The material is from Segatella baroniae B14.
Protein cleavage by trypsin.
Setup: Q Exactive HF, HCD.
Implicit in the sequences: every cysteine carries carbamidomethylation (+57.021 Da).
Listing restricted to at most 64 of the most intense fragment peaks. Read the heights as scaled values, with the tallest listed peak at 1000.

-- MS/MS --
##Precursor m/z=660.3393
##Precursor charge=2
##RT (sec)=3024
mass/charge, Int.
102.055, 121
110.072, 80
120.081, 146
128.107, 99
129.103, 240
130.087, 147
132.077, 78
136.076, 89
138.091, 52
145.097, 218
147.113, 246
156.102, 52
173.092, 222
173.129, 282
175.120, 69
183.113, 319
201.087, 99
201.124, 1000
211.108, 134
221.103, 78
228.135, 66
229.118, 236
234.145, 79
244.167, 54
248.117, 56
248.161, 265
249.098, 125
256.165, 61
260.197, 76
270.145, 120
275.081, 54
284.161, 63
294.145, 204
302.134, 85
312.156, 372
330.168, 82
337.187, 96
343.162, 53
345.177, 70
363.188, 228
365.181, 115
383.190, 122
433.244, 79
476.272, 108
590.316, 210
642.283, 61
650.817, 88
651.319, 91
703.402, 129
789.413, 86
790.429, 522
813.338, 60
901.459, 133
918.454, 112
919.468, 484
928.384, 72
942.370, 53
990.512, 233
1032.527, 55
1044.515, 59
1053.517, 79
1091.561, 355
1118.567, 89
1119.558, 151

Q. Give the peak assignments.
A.
- 147.113: y1
- 248.161: y2
- 363.188: y3
- 476.272: y4
- 590.316: y5
- 703.402: y6
- 790.429: y7
- 919.468: y8
- 990.512: y9
- 1091.561: y10
- 229.118: b2
- 330.168: b3
- 129.103: y1-18
- 130.087: y1-17
- 345.177: y3-18
- 901.459: y8-18
- 211.108: b2-18
- 312.156: b3-18
- 383.190: b4-18
- 102.055: a1
- 201.124: a2
- 145.097: int(TA-28)
- 173.092: int(TA)
- 201.087: int(AE)
- 228.135: int(LN)
- 302.134: int(TAE)
- 343.162: int(NID)

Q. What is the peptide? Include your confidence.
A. EVTAESLNIDTK, near certain
Apparently also in the isolation window: VTSLEDQLAQSK, 2+, precursor 659.85. Ions: y2 234.145, y4 433.244, y7 789.413, y8 918.454, y10 1118.567